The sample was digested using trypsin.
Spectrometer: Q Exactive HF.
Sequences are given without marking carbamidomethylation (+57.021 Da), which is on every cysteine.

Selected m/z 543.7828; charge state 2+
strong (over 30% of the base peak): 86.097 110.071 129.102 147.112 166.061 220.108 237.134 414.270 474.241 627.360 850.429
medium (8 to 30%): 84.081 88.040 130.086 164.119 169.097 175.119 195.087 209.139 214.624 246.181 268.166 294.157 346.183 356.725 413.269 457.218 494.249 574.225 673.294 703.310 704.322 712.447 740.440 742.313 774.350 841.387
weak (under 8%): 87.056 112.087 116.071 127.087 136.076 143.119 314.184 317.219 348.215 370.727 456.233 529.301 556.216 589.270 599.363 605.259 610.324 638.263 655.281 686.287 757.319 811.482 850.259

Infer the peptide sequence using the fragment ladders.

In neutral form, the 2+ precursor at m/z 543.7828 has a mass of 1085.551 Da.

Stepping through the y ions from the C-terminus, beginning from water plus a proton (19.018):
y1 147.112: +128.094 = K
y2 246.181: +99.069 = V
y3 317.219: +71.038 = A
y4 414.270: +97.051 = P
y5 529.301: +115.031 = D
y? 850.429: +321.128 = a gap of unknown composition
Mass difference, last y ion to MH+: 236.13 = a gap that could be H + V

b ladder (N-terminus first), start = proton (1.007):
b2 237.134: +236.127 = a gap that could be H + V
b3 294.157: +57.023 = G
b? 673.294: +379.137 = a gap of unknown composition
b? 841.387: +168.093 = a gap that could be A + P
From the final b ion to the whole peptide (MH+ minus water): 227.16 = a gap that could be K + V

From b 294.157, y 529.301 and the neutral mass: 264.11 = a gap that could be T + Y

What the steps support is [gap 236.127]G[gap 264.11]DPAVK; they leave the rest open.

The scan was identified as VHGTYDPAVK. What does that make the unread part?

The gap of 236.127 is VH, calculated 236.127.
The gap of 264.11 is TY, calculated 264.111.
Peptide mass: 1085.551 Da (calculated).

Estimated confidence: 99%
Matched peaks: 147.112 -> y1+, 246.181 -> y2+, 317.219 -> y3+, 414.270 -> y4+, 529.301 -> y5+, 850.429 -> y8+, 494.249 -> y9++, 237.134 -> b2+, 294.157 -> b3+, 673.294 -> b6+, 841.387 -> b8+, 129.102 -> y1-H2O+, 130.086 -> y1-NH3+, 655.281 -> b6-H2O+, 209.139 -> a2+, 268.166 -> PAV internal, 84.081 -> immonium K-NH3, 88.040 -> immonium D, 110.071 -> immonium H, 136.076 -> immonium Y
Likely co-fragmented peptide: NKRVEIIANDQGNR (3+, m/z 542.96): 175.119 -> y1+, 346.183 -> y3+, 474.241 -> y4+, 589.270 -> y5+, 627.360 -> b5+, 703.310 -> y6+, 740.440 -> b6+, 774.350 -> y7+